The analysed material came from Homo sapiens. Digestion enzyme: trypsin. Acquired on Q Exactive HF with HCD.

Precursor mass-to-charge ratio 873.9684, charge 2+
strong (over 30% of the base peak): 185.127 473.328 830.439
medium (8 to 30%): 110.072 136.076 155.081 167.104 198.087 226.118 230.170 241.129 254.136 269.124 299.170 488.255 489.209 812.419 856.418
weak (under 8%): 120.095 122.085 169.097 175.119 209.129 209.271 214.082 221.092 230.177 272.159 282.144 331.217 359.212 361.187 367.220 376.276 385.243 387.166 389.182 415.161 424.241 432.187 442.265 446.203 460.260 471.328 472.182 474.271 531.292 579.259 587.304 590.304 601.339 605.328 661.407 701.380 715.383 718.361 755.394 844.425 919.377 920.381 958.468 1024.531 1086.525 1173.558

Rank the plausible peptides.
* [+229.1629]-EELNENQSTPK[+229.1629] [0.99]

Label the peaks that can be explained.
- 376.276: y1
- 473.328: y2
- 661.407: y4
- 359.212: b1
- 488.255: b2
- 601.339: b3
- 715.383: b4
- 844.425: b5
- 958.468: b6
- 1086.525: b7
- 1173.558: b8
- 331.217: a1
- 460.260: a2
- 230.170: intact tag

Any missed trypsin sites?
Count: 0.

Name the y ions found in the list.
y1, y2 and y4.

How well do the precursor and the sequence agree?
Theory gives m/z 873.9673; the error is then +1.2 ppm.